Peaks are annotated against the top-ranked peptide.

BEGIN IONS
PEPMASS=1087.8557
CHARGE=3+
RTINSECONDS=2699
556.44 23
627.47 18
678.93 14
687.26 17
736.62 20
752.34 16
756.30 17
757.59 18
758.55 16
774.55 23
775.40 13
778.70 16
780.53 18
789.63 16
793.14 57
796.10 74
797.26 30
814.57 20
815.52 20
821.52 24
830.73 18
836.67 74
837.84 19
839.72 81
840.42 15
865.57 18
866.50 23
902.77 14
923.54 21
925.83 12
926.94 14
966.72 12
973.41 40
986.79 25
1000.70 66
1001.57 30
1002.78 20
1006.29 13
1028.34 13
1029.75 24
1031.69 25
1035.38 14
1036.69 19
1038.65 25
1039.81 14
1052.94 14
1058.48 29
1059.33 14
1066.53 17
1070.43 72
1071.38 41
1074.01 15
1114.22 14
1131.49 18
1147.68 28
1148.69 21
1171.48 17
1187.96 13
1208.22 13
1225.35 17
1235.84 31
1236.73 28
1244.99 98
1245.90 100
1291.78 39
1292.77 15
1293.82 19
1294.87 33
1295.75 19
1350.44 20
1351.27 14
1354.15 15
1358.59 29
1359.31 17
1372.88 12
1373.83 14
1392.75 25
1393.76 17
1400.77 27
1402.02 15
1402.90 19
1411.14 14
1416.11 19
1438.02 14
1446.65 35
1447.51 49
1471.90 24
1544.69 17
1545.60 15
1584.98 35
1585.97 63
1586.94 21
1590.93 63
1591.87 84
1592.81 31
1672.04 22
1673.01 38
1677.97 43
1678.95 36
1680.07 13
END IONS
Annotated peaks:
- y5, 556.44
- y7, 814.57
- y9, 1000.70
- y10, 1147.68
- y12, 1291.78
- y13, 1392.75
- y15, 1590.93
- y15++, 796.10
- y16, 1677.97
- y16++, 839.72
- y20++, 1052.94
- y23++, 1244.99
- y25++, 1358.59
- b8, 774.55
- b13, 1400.77
- b14, 1471.90
- b14++, 736.62
- b15, 1584.98
- b15++, 793.14
- b16, 1672.04
- b16++, 836.67
- b28++, 1446.65
- b30++, 1544.69
- a13, 1372.88
- b8 isotope, 775.40
- y9 isotope, 1001.57
- y10 isotope, 1148.69
- y12 isotope, 1292.77
- y13 isotope, 1393.76
- y16 isotope, 1678.95
Call: GSSSDIQVPMREIALSPTTGSFGEEENAPVR (99%)
Modifications: none
Error: -5.1 ppm
Share of listed intensity explained: 40%
Backbone bonds with an ion: 15 of 30
Protein: Phosphomethylpyrimidine synthase (thiC, P45740)
Protein's organism: Bacillus subtilis
Precursor neutral mass: 3260.545 Da

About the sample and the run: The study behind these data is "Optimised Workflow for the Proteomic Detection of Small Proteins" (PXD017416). The origin of the sample is Bacillus subtilis subsp. subtilis str. 168. Conditions of this sample: strain: 168 trp+; material: cells (intracellular proteins); extract: Arg-C digest; method: LTQ Orbitrap Elite, CID. Fragment ions were generated by CID. Fragment masses are of low resolution, good to about 0.5 m/z.